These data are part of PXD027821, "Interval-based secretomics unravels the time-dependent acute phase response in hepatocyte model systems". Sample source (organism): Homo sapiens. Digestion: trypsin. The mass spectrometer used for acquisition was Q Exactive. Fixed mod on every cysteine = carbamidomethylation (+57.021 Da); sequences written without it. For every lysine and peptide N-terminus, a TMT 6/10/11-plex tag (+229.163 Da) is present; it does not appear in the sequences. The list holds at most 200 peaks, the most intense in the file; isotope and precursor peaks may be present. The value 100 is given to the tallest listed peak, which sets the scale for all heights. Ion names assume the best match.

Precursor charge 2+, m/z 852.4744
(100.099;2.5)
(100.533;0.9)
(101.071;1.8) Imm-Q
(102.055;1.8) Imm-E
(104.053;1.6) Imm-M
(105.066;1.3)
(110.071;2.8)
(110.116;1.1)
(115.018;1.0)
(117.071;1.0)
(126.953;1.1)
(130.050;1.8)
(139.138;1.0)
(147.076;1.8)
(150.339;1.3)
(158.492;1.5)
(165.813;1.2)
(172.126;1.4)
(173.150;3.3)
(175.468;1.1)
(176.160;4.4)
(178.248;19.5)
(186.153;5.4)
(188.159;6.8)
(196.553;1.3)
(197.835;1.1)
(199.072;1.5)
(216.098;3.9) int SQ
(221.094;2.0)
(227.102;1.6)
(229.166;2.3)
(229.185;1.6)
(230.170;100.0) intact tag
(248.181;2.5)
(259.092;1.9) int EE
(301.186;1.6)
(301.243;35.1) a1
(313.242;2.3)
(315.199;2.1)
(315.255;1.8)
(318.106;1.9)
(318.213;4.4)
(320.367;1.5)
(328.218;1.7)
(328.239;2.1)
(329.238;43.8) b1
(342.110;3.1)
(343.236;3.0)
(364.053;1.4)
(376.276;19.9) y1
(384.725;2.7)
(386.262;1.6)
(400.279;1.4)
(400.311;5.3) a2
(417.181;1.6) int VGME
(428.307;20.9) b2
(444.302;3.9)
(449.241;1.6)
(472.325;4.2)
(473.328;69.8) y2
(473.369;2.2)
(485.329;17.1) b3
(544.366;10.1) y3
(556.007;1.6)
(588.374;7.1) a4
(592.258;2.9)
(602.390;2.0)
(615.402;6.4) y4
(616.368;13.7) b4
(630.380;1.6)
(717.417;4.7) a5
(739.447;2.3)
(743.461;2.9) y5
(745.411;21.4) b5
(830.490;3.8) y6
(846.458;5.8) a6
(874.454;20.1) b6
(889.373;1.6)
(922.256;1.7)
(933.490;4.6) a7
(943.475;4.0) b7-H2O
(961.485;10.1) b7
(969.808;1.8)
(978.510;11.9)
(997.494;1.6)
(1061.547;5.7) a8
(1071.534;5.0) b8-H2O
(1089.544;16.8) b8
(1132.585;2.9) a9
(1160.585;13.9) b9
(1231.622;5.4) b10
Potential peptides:
1. VVGMEESQAAPK | firm
Calculated monoisotopic mass: 1702.9330 Da; Precursor mass error: +0.8 ppm; Cleavages seen: 11 of 11; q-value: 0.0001; Organism: Homo sapiens; Observed mass: 1702.934 Da; Stretches of unproven order: none